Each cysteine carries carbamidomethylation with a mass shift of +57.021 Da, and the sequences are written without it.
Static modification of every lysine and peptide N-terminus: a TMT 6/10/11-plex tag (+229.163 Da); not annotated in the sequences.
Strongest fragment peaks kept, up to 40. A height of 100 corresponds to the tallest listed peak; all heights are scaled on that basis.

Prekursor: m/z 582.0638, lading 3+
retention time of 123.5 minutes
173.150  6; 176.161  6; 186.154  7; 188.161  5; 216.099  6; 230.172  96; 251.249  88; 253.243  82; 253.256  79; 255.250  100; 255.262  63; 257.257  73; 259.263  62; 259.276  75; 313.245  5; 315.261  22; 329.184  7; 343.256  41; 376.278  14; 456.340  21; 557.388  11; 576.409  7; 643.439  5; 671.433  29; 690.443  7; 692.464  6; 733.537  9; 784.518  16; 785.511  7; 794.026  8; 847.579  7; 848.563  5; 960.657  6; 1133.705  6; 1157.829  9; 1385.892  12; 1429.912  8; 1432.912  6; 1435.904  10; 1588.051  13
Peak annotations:
ion	m/z
cleaved tag	230.172
a1	315.261
b1	343.256
y1	376.278
b2	456.340
b3	557.388
a4	643.439
b4	671.433
y8-H2O++	692.464
y2	733.537
b5	784.518
y3	847.579
y4	960.657
Peptide: LITNLINKK
Match confidence: 0.99
PTMs: only the fixed ones | Chemical formula: C72[13C]12H149N16[15N]3O19 | Monoisotopic mass: 1743.1591 Da | Precursor error: +6.0 ppm | Intensity explained: 27% | Bond coverage: 8 of 8 | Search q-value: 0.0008 | Neutral mass: 1743.170 Da | Order not shown by the fragments: none

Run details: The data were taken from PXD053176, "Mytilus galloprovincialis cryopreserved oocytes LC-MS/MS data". The sample was taken from Mytilus galloprovincialis. The sample: material: oocytes; multiplexed conditions: seawater control, DMSO 1.5 M, ethylene glycol 1.5 M, each cryoprotectant with flash freezing or monitored slow freezing; fraction: 8. Peptides were generated by digestion with trypsin. Mass spectrometer: LTQ Orbitrap Elite.